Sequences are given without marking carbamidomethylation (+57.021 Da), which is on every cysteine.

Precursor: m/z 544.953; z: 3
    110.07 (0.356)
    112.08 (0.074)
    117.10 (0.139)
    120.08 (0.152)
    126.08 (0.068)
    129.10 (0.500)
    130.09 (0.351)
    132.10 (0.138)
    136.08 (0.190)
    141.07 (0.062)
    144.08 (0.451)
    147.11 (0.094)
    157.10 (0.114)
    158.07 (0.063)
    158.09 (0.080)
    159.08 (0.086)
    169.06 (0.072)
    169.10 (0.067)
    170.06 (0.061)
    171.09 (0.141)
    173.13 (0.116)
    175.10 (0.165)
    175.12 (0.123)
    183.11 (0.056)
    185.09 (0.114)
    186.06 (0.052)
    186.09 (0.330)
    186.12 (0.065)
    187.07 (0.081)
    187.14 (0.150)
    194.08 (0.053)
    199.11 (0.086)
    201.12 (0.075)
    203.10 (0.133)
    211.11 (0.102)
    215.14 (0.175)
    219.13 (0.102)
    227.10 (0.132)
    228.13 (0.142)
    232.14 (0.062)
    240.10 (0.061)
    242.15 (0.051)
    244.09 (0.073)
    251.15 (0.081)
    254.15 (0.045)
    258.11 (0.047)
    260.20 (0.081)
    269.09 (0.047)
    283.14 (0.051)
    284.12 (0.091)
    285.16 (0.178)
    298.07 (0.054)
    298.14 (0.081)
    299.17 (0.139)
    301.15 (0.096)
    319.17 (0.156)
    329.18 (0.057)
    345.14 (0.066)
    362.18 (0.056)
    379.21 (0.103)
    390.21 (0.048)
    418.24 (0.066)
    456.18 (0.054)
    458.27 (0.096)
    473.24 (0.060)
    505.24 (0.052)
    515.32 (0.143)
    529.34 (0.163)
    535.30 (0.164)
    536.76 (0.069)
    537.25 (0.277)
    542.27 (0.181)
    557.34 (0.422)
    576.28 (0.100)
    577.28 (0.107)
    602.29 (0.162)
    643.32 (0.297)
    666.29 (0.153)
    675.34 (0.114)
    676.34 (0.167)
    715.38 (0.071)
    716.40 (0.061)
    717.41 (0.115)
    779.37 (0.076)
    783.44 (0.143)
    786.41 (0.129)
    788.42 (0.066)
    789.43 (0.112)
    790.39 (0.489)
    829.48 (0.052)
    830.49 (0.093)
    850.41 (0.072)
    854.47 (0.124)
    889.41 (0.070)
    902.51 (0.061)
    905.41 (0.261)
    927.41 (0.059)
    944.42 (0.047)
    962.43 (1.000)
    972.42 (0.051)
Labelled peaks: y1+ = 175.12 | y3+ = 390.21 | y5+ = 666.29 | y6+ = 779.37 | y7+ = 850.41 | b4+ = 458.27 | b5+ = 557.34 | b7+ = 783.44 | b8+ = 854.47 | y1-NH3+ = 158.09 | y4-CH4SO+ = 473.24 | y5-CH4SO+ = 602.29 | y6-CH4SO+ = 715.38 | y7-CH4SO+ = 786.41 | y8-NH3+ = 962.43 | a5+ = 529.34
Likeliest peptide: RISTVPEAIEM(ox)QSR
Certainty: 99%
Mods: oxidation on M11; Explained intensity: 22%; Neutral mass: 1631.837 Da

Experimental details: Digestion enzyme: trypsin. Instrument: Q Exactive, HCD.